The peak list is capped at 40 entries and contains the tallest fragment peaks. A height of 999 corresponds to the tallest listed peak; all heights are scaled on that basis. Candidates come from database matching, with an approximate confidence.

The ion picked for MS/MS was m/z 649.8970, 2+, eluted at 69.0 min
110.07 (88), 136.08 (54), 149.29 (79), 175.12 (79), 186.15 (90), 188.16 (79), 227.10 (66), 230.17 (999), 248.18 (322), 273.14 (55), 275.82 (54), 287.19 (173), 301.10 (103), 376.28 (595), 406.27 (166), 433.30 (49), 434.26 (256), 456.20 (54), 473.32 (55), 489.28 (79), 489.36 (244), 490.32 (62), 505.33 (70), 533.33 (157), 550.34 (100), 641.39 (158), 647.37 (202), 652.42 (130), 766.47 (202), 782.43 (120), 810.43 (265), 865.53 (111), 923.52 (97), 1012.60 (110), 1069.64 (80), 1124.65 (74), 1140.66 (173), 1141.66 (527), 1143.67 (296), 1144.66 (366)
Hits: {"[TMT6plex]-GFVNYLK[TMT6plex]": "99%"}
Monoisotopic mass: 1297.7800 Da | Share of listed intensity explained: 57% | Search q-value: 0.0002
What each peak is: y1 = 376.28; y2 = 489.36; y3 = 652.42; y4 = 766.47; y5 = 865.53; y6 = 1012.60; b1 = 287.19; b2 = 434.26; b3 = 533.33; b4 = 647.37; b5 = 810.43; b6 = 923.52; a2 = 406.27; a3 = 505.33; prec-NH3++ = 641.39; immonium Y = 136.08; whole tag = 230.17

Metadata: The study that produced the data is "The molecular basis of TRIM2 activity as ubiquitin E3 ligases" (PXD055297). Organisms in this study: Homo sapiens and Mus musculus. Experimental condition: method: TMT isobaric labelling, high pH reversed-phase fractionation, nanoLC-MS/MS DDA; fraction: fraction 7. Protease for the digest: trypsin. Ions fragmented via HCD.